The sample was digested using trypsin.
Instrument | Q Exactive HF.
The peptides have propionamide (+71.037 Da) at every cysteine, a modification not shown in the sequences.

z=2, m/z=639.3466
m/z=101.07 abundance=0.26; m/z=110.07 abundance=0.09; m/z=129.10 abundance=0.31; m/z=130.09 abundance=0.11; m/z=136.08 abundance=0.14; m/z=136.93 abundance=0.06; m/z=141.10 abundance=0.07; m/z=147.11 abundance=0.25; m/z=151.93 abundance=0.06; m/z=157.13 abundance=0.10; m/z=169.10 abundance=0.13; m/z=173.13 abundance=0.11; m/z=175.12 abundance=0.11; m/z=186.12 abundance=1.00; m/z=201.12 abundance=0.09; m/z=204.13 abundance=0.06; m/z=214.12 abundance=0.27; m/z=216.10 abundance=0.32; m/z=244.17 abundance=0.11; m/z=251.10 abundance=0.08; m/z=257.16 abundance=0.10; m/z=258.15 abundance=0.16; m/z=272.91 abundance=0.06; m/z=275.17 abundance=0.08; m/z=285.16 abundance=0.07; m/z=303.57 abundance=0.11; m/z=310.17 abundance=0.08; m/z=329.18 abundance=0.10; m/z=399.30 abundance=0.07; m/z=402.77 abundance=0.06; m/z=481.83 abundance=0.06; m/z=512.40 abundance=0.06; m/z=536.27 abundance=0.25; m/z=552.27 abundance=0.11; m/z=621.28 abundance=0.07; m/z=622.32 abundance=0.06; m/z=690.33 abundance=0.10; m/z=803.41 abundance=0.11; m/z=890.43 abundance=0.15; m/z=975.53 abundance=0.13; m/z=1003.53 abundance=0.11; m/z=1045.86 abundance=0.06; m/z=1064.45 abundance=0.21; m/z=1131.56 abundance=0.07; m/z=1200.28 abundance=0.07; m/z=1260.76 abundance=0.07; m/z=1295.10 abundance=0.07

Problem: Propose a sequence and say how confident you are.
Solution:
  RFDEAAISIQK | 0.99

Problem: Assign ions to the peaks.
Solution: 129.10 -> y1-H2O | 101.07 -> imm(Q) | 147.11 -> y1 | 258.15 -> y2-NH3 | 890.43 -> b8 | 975.53 -> a9 | 130.09 -> y1-NH3 | 1003.53 -> b9 | 803.41 -> b7 | 690.33 -> b6 | 257.16 -> y2-H2O | 275.17 -> y2 | 1131.56 -> b10

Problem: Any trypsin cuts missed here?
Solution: 1 skipped, after R1.